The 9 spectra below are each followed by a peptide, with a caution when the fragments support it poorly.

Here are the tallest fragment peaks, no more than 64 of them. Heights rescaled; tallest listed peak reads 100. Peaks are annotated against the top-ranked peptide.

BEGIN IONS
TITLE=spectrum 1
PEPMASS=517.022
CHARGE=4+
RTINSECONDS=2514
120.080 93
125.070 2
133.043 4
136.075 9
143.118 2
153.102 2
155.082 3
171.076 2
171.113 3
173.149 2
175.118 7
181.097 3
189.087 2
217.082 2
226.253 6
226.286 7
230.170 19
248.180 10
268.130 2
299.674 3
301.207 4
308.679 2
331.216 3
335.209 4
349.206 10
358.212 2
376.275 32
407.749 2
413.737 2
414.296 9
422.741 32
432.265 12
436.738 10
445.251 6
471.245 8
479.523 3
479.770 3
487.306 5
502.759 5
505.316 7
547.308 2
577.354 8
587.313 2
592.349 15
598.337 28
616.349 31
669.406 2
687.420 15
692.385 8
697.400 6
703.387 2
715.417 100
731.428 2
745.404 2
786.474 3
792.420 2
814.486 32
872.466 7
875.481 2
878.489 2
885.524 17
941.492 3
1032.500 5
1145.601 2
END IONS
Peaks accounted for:
376.275,y1 +K[+229.1629]
505.316,y2 +E
592.349,y3 +S
792.420,y5 +AE
301.207,b1 +[+229.1629]-A
414.296,b2 +I
577.354,b3 +Y
692.385,b4 +D
872.466,b6 +T[-18.0106]P
1032.500,b7 +C[+57.0215]
1145.601,b8 +I
487.306,y2-H2O
703.387,y4-H2O
133.043,imm C(cam)
136.075,imm Y
230.170,tag ion
Proposed peptide: [+229.1629]-AIYDT[-18.0106]PC[+57.0215]IQAESEK[+229.1629] [85%]
Protein match: 26S proteasome non-ATPase regulatory subunit 12 (PSMD12, O00232) | Neutral mass: 2064.059 Da

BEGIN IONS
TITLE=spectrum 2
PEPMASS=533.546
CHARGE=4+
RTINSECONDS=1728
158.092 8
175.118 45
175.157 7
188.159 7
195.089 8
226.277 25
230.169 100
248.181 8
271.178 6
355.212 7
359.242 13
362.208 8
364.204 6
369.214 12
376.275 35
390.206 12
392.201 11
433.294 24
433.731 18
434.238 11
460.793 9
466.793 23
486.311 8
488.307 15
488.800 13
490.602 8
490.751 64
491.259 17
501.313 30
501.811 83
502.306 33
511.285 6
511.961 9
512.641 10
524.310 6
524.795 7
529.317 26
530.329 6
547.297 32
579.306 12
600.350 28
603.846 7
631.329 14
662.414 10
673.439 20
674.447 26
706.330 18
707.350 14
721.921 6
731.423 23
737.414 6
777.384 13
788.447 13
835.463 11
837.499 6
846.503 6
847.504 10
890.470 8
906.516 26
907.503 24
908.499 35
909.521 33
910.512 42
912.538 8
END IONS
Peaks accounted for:
376.275,y1 +K[+229.1629]
433.294,y2 +G
662.414,y5 +GAT
731.423,y6 +S[-18.0106]
788.447,y7 +G
511.285,y13+++
529.317,b3 +[+229.1629]-VAE
600.350,b4 +A
737.414,b5 +H
369.214,b5++
433.731,b6++ +E
490.751,b7++ +N
547.297,b8++ +I
603.846,b9++ +I
490.602,b12+++ +HGS[-18.0106]
359.242,y1-NH3
907.503,y8-H2O
230.169,tag ion
Proposed peptide: [+229.1629]-VAEAHENIIHGS[-18.0106]GATGK[+229.1629] [65%]; [+229.1629]-VAEAHENIIHGSGAT[-18.0106]GK[+229.1629] [25%]
The fragments leave the site open.
Protein match: Quinone oxidoreductase (CRYZ, Q08257) | Neutral mass: 2130.155 Da

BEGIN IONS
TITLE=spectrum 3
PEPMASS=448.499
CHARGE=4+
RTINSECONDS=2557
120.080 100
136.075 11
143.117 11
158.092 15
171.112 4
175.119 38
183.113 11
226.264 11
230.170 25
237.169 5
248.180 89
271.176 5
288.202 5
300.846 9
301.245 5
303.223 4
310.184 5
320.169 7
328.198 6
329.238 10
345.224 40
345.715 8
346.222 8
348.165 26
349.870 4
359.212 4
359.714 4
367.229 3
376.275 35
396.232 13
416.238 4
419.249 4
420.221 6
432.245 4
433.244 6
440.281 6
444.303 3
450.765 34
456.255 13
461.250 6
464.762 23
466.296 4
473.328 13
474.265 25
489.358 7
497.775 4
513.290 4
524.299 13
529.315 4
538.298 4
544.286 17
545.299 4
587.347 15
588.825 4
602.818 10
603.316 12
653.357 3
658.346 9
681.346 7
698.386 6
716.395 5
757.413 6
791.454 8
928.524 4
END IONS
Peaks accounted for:
175.119,y1 +R
288.202,y2 +L
345.224,y3 +G
474.265,y4 +E
587.347,y5 +L
716.395,y6 +E
345.715,b4++
791.454,b5 +T
396.232,b5++
928.524,b6 +H
464.762,b6++
310.184,b6+++
538.298,b7++ +F
602.818,b8++ +E
158.092,y1-NH3
271.176,y2-NH3
328.198,y3-NH3
456.255,y4-H2O
698.386,y6-H2O
143.117,int GL-CO
171.112,int GL
120.080,imm F
230.170,tag ion
603.316,b8++ isotope
Proposed peptide: [+229.1629]-Q[-17.0265]VHLTHFELEGLR [70%]
Neutral mass: 1789.967 Da

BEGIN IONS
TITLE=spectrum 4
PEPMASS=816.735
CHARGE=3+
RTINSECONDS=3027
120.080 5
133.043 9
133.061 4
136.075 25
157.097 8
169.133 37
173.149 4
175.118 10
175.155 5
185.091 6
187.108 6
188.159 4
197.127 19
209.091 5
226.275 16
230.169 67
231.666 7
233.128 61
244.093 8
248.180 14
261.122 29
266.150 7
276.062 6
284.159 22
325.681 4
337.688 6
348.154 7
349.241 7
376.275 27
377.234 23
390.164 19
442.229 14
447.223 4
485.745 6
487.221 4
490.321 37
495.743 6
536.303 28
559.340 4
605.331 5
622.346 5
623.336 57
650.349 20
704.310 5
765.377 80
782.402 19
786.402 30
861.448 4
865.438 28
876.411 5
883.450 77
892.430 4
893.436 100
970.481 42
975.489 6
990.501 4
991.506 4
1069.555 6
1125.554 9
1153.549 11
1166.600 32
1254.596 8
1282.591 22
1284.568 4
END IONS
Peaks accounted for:
376.275,y1 +K[+229.1629]
536.303,y2 +C[+57.0215]
623.336,y3 +S
786.402,y4 +Y
883.450,y5 +P
442.229,y5++
970.481,y6 +S
485.745,y6++
1069.555,y7 +V
1166.600,y8 +P
377.234,b1 +[+229.1629]-F
490.321,b2 +I
650.349,b3 +C[+57.0215]
765.377,b4 +D
893.436,b5 +Q
1153.549,b7 +PY
1282.591,b8 +E
605.331,y3-H2O
865.438,y5-H2O
876.411,b5-NH3
349.241,a1
1125.554,a7
1254.596,a8
157.097,int SP-CO
169.133,int PV-CO
185.091,int SP
187.108,int VS
197.127,int PV
233.128,int PY-CO
244.093,int DQ
261.122,int PY
266.150,int PVS-H2O
276.062,int C[+57.0215]D
284.159,int PVS
348.154,int SPY
390.164,int PYE
447.223,int VSPY
120.080,imm F
133.043,imm C(cam)
136.075,imm Y
230.169,tag ion
Proposed peptide: [+229.1629]-FIC[+57.0215]DQPYEPVSPYSC[+57.0215]K[+229.1629] [99%]
Protein match: Bifunctional glutamate/proline--tRNA ligase (EPRS1, P07814) | Neutral mass: 2447.183 Da

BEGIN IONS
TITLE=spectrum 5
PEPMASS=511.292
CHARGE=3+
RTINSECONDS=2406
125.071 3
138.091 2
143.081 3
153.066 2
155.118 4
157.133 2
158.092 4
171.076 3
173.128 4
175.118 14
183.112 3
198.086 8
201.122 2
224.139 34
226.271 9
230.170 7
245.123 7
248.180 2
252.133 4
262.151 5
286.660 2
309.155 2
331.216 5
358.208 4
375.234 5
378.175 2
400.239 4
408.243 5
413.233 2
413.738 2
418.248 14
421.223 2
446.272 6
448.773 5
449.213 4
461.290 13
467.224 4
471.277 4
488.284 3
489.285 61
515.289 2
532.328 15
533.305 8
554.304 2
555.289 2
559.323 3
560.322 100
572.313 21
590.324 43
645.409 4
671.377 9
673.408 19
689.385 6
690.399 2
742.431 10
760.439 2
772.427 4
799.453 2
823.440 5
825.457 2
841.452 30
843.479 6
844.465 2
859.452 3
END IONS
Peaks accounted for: none made
Proposed peptide: none found
Neutral mass: 1530.854 Da

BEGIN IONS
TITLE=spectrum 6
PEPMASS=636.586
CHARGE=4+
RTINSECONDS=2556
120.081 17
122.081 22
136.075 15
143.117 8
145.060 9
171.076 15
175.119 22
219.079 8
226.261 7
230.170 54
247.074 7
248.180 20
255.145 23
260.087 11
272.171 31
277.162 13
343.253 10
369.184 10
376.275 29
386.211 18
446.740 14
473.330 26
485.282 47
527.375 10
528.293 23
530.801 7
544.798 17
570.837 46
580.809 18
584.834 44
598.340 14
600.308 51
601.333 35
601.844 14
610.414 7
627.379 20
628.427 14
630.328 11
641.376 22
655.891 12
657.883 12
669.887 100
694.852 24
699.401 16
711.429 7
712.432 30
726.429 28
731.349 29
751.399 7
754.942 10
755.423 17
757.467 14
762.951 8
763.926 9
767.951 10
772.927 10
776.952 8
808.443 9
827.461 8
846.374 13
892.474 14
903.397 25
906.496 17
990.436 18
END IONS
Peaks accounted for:
175.119,y1 +R
272.171,y2 +P
386.211,y3 +N
485.282,y4 +V
600.308,y5 +D
731.349,y6 +M
846.374,y7 +D
903.397,y8 +G
990.436,y9 +S
528.293,b7++
584.834,b8++ +L
641.376,b9++ +I
669.887,b10++ +G
726.429,b11++ +L
776.952,b12++ +T
906.496,b15++ +SGD
255.145,y2-NH3
369.184,y3-NH3
827.461,b5-NH3
767.951,b12-H2O++
145.060,int SG
219.079,int DM-CO
247.074,int DM
260.087,int SGD
230.170,tag ion
Proposed peptide: [+229.1629]-TQTQRPNLIGLTSGDMDVNPR via the M+1 peak [99%]
Protein match: RNA-binding protein 27 (RBM27, Q9P2N5) | Neutral mass: 2542.315 Da (M+1 peak)

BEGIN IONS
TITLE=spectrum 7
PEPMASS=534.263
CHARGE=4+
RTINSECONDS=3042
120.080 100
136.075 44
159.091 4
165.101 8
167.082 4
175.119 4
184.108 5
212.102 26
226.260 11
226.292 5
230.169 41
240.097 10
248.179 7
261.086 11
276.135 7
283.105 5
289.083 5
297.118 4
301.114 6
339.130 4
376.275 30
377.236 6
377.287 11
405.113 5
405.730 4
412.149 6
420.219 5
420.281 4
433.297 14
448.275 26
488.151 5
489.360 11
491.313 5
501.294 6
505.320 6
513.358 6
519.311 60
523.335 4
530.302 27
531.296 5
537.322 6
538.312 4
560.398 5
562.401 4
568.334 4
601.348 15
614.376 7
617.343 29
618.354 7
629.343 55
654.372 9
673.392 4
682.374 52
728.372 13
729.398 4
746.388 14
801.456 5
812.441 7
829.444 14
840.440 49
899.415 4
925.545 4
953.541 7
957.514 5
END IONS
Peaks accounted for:
376.275,y1 +K[+229.1629]
433.297,y2 +G
617.343,y4 +SN[-17.0265]
746.388,y5 +E
377.236,b1 +[+229.1629]-F
448.275,b2 +A
519.311,b3 +A
682.374,b4 +Y
829.444,b5 +F
728.372,y5-H2O
420.281,a2
491.313,a3
276.135,int FQ
301.114,int QGD
120.080,imm F
136.075,imm Y
230.169,tag ion
Proposed peptide: [+229.1629]-FAAYFQQGDMESN[-17.0265]GK[+229.1629] [75%]
Neutral mass: 2133.023 Da

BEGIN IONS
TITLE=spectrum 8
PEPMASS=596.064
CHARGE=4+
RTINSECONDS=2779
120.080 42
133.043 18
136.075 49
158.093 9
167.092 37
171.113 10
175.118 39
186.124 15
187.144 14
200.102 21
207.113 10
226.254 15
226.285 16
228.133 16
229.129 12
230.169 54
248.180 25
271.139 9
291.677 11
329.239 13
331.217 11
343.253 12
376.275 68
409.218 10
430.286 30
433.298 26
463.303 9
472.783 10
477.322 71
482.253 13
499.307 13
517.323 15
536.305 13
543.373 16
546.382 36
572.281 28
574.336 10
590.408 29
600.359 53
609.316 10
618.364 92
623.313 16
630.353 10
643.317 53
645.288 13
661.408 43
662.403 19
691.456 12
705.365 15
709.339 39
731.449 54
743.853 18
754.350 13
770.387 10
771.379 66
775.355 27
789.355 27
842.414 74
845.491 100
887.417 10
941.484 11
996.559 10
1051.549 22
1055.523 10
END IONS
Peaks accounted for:
376.275,y1 +K[+229.1629]
477.322,y2 +T
590.408,y3 +L
691.456,y4 +T
331.217,b1 +[+229.1629]-T
430.286,b2 +V
543.373,b3 +I
1051.549,b8
623.313,b9++ +H[+57.0215]
709.339,b11++ +GD
789.355,b12++ +C[+57.0215]
887.417,b14-H2O++
120.080,imm F
133.043,imm C(cam)
230.169,tag ion
Proposed peptide: [+229.1629]-TVIGC[+57.0215]SGFH[+57.0215]GDC[+57.0215]LTLTK[+229.1629] [70%]
Neutral mass: 2380.227 Da

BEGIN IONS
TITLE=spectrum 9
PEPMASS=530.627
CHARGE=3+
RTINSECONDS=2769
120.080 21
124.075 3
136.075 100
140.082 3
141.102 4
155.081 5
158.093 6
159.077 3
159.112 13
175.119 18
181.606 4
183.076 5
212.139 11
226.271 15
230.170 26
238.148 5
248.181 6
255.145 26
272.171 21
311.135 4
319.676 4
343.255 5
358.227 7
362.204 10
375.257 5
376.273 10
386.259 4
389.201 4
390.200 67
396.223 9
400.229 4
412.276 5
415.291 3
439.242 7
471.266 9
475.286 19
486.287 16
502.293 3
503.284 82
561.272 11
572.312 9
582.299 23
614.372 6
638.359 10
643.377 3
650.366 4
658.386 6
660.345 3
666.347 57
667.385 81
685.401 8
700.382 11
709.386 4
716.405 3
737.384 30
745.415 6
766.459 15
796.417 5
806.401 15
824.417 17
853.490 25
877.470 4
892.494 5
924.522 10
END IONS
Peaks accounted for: none made
Proposed peptide: unknown
Neutral mass: 1588.859 Da

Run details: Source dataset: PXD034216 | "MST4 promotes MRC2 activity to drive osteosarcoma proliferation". Source species: Homo sapiens. Cell pellets lysed in SDT buffer, FASP trypsin digestion, TMT 6-plex labelling, high-pH reverse-phase fractionation, nanoLC C18 separation, Orbitrap data-dependent top10 HCD acquisition in positive mode. The peptides result from digestion with trypsin. Spectra from Orbitrap Fusion, fragmentation method HCD.